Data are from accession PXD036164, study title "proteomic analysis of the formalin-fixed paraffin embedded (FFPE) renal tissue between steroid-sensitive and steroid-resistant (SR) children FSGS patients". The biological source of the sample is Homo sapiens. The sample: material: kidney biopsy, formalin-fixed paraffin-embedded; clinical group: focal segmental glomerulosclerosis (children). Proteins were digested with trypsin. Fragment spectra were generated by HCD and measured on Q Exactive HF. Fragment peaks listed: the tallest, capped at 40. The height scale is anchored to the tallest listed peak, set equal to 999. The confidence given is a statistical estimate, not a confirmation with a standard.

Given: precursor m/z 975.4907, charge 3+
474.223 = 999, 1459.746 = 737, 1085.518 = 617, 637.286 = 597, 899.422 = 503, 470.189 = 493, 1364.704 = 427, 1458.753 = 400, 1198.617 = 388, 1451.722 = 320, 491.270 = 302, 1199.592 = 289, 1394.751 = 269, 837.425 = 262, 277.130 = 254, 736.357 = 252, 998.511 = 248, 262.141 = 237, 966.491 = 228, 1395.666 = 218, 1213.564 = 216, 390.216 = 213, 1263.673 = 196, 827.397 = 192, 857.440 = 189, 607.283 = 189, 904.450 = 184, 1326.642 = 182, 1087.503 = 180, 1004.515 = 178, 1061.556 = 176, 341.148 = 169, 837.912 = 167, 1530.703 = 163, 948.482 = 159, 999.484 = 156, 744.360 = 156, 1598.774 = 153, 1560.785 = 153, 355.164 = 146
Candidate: DPQEPIM[Oxidation]KEEIFGPVLSVYVYPDDK (very high)
Calculated mass: 2923.4201 Da; Precursor mass error: +10.3 ppm; Intensity explained: 53%; Cleavages seen: 13 of 24; Neutral mass: 2923.450 Da; Order not shown by the fragments: D1-Q3, P5-E10, P14-V15, S17-V18, P22-D23, D24-K25
Ions assigned: y2 262.141, b3 341.148, internal PQE 355.164, b4 470.189, y4 474.223, b10++ 607.283, y5 637.286, y6 736.357, internal PIM[Oxidation]KEE 744.360, y7 899.422, b18-H2O++ 1004.515, y9 1085.518, y10 1198.617, b10 1213.564, b11 1326.642, y12 1394.751, y13 1451.722, b13 1530.703